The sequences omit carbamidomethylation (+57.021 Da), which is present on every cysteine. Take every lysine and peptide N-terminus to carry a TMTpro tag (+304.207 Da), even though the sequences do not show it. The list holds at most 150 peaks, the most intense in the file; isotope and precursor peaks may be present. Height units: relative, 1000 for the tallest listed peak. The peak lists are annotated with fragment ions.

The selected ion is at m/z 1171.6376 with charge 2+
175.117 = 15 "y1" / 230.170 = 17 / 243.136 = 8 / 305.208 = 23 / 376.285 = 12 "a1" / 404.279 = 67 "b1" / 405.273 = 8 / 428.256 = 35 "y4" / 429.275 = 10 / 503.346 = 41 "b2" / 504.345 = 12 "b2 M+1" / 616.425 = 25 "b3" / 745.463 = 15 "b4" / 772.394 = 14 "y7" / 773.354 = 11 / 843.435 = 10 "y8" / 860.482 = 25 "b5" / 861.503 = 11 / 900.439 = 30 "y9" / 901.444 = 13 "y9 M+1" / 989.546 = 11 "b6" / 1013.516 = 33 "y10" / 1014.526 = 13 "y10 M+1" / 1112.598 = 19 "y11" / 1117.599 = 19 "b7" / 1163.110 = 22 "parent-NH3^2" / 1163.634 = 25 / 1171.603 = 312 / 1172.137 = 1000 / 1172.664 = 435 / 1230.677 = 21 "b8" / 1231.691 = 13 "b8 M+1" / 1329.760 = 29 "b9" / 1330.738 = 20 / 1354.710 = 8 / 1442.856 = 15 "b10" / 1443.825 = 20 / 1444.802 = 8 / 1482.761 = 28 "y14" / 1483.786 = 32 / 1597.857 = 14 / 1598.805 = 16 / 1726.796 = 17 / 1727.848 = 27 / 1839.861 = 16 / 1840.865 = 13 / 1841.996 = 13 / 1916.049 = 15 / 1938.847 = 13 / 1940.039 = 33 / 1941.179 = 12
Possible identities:
* VVIEDEQLVLGASQEPVGR (99%)
Mods: only the fixed ones
Monoisotopic mass: 2341.2814 Da
Error: -8.8 ppm
Matched intensity: 20%
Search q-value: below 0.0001
Protein: Twinfilin-2 (TWF2, Q6IBS0)

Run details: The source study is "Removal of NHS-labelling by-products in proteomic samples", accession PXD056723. Organisms in this study: Homo sapiens and Bos taurus. Experimental condition: strain: Expi293; material: cell line tryptic peptides; treatment: Tris quench. The protein sample was treated with trypsin for digestion. Precursors were fragmented using HCD; instrument: Orbitrap Ascend.